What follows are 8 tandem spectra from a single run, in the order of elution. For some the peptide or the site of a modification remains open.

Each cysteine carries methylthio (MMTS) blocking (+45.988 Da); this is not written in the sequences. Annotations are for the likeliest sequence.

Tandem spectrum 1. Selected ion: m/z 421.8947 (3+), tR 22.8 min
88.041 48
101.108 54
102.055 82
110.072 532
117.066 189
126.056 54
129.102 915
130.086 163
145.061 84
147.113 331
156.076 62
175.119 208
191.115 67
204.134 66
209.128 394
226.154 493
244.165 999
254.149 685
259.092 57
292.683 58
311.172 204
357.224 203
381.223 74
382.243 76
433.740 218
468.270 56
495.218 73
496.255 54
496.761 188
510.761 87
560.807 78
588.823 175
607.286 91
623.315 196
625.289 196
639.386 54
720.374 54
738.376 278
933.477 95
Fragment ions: -
Assignment: no reliable match

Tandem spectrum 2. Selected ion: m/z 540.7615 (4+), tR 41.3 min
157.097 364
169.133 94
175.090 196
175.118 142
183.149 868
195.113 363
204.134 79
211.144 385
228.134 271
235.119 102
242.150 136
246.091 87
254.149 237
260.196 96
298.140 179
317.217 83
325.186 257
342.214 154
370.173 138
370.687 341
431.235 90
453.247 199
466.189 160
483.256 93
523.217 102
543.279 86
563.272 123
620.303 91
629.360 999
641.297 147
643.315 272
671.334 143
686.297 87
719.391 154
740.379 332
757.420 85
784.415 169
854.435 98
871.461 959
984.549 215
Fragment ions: -
Assignment: no confident match

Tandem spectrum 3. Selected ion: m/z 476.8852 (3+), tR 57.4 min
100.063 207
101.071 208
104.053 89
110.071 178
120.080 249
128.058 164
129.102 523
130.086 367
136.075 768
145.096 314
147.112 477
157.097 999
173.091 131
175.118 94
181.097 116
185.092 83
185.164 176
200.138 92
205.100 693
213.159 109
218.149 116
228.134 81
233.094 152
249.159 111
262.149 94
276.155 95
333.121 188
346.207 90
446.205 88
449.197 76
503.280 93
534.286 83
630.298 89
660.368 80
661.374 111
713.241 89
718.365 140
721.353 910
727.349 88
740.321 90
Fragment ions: -
Assignment: no confident match

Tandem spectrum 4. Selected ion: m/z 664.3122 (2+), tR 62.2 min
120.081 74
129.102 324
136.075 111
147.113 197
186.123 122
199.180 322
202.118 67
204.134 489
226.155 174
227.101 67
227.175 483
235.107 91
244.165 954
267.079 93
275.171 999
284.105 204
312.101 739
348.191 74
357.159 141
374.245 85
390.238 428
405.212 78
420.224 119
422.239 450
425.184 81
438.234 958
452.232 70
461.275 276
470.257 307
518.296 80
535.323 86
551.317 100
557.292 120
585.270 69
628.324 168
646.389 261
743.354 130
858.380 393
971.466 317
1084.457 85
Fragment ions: -
Assignment: none found

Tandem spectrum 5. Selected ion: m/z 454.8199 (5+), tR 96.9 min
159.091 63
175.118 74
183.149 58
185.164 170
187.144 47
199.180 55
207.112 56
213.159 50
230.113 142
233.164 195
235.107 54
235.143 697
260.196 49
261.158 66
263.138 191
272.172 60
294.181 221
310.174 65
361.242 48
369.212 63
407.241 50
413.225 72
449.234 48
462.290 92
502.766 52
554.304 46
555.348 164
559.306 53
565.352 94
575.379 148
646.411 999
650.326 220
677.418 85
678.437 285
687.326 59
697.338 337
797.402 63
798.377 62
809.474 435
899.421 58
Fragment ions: 294.18 is y2, 899.42 is b8
Assignment: TGVHLFEDPEQDKHDIDFK (weak, 55%)

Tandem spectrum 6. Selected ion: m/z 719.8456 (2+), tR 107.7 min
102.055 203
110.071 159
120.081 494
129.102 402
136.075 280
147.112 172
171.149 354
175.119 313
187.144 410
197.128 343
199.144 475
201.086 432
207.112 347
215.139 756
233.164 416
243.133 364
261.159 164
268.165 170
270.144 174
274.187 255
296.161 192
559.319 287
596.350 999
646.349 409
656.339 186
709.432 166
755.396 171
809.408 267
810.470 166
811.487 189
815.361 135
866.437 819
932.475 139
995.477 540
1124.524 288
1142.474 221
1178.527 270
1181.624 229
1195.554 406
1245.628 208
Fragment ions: 147.11 is y1, 932.48 is y8, 1178.53 is y10, 261.16 is b2, 129.10 is y1-H2O, 233.16 is a2, 120.08 is immonium F
Assignment: FIMDSQIDNDLK (weak, 50%)

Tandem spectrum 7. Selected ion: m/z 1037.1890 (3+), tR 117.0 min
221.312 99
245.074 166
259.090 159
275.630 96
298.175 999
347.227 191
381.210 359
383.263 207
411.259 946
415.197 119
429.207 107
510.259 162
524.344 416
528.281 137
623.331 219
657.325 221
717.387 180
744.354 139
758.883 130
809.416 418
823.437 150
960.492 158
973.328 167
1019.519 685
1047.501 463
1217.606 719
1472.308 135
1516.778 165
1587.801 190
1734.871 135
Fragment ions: -
Assignment: no reliable match

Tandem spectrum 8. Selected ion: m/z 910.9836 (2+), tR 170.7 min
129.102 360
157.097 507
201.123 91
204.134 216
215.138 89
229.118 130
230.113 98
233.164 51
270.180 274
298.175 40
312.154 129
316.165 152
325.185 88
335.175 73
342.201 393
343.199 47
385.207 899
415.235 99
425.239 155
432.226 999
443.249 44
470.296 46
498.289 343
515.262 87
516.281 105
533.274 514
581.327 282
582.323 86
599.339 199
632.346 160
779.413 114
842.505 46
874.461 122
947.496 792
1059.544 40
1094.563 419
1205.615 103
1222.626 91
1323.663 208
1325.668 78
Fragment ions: -
Assignment: unidentified

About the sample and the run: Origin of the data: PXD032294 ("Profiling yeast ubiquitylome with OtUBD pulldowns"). Origin (species): Saccharomyces cerevisiae. Sample details: material: whole cell lysate, affinity pulldown eluate; medium: YPD; time: mid-exponential phase. The peptides result from digestion with trypsin. Mass spectrometer used: Q Exactive.